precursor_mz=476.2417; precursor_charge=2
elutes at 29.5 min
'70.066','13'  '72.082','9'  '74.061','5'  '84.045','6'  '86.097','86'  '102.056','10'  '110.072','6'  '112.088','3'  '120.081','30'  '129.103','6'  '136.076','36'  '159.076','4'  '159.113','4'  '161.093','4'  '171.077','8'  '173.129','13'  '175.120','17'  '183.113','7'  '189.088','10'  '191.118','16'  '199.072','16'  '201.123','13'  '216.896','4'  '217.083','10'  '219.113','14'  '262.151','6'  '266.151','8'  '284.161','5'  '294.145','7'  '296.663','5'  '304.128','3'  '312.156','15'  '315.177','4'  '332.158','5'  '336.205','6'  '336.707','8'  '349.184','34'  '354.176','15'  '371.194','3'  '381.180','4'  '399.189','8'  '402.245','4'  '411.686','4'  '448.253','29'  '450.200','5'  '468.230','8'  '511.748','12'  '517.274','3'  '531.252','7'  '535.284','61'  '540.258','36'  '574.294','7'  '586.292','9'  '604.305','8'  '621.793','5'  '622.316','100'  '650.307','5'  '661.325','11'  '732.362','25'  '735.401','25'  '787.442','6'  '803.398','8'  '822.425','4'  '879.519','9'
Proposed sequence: ESLSSVSSR
Conf.: 0.99
Also possible: nothing close
PTMs: none
Formula: C37H66N12O17
Error: +2.1 ppm
Cleavages seen: 8 of 8
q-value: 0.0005
Species: Homo sapiens
Order not shown by the fragments: none
Peak annotations: Imm-V (72.082), Imm-E-H2O (84.045), Imm-L/I (86.097), a1 (102.056), Imm-R-NH3 (112.088), int SL-CO (173.129), y1 (175.120), int SL-H2O (183.113), a2 (189.088), b2-H2O (199.072), int SL (201.123), b2 (217.083), y2 (262.151), b3-H2O (312.156), y3-NH3 (332.158), y3 (349.184), b4-H2O (399.189), y4 (448.253), y5-H2O (517.274), y5 (535.284), y6-H2O (604.305), y6 (622.316), y7 (735.401), y8 (822.425)

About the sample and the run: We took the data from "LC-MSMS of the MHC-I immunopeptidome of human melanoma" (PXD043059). Species: Homo sapiens. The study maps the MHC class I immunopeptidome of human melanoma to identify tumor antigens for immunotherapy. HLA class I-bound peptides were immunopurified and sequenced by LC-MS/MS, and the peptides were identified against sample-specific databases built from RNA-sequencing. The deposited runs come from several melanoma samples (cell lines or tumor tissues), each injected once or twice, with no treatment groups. Sample conditions: extract: MHC class I immunoprecipitated peptides. Peptides analyzed as is, no protease digest. Acquisition instrument: orbitrap.